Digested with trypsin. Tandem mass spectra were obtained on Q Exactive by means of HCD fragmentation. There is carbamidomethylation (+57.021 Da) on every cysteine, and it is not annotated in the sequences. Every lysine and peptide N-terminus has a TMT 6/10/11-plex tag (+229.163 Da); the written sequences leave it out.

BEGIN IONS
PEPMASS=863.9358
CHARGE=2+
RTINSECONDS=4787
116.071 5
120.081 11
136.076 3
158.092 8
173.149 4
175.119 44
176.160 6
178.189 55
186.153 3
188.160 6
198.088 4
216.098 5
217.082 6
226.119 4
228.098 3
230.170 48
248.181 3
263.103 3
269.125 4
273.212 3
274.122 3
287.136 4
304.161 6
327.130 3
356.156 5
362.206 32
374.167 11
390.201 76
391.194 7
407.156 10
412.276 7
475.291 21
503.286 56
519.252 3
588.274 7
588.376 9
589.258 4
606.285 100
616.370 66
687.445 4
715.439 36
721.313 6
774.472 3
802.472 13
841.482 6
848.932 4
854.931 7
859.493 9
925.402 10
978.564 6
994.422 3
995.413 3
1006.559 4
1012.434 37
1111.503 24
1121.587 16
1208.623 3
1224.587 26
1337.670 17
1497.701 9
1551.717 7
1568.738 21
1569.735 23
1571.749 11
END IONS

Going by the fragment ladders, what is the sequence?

Neutral precursor mass: 1725.857 Da, from m/z 863.9358 at charge 2+.

In the y series, reading runs from the C-terminus and begins at water plus a proton (19.018):
y1 175.119: +156.101 = R
y2 304.161: +129.042 = E
y3 391.194: +87.033 = S
y4 519.252: +128.058 = Q
y5 606.285: +87.033 = S
y6 721.313: +115.028 = D
y8 925.402: +204.089 = a gap that fits F + G (order open)
y9 1012.434: +87.032 = S
y10 1111.503: +99.069 = V
y11 1224.587: +113.084 = L/I
y12 1337.670: +113.083 = L/I
Step from the final y ion to the whole peptide (MH+): 389.19 = C(+57.02) with the terminal +229.16

b ladder, read from the N-terminal end, beginning with a proton (1.007):
b1 390.201: +389.194 = C(+57.02) with the terminal +229.16
b2 503.286: +113.085 = L/I
b3 616.370: +113.084 = L/I
b4 715.439: +99.069 = V
b5 802.472: +87.033 = S
b6 859.493: +57.021 = G
b7 1006.559: +147.066 = F
b8 1121.587: +115.028 = D
b9 1208.623: +87.036 = S

Match: CLLVSGFDSQSER, calculated mass 1725.856 Da. These steps cannot tell L from I.

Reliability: almost certain
What each peak is: 120.081: imm(F); 158.092: y1-NH3; 175.119: y1; 198.088: SQ-H2O internal; 216.098: SQ internal; 217.082: SE internal; 230.170: cleaved tag; 263.103: FD internal; 287.136: y2-NH3; 304.161: y2; 362.206: a1; 374.167: y3-NH3; 390.201: b1; 391.194: y3; 407.156: SGFD internal; 475.291: a2; 503.286: b2; 519.252: y4; 588.274: y5-H2O; 588.376: a3; 589.258: y5-NH3; 606.285: y5; 616.370: b3; 687.445: a4; 715.439: b4; 721.313: y6; 774.472: a5; 802.472: b5; 841.482: b6-H2O; 854.931: precursor-H2O 2+; 859.493: b6; 925.402: y8; 978.564: a7; 994.422: y9-H2O; 995.413: y9-NH3; 1006.559: b7; 1012.434: y9; 1111.503: y10; 1121.587: b8; 1208.623: b9; 1224.587: y11; 1337.670: y12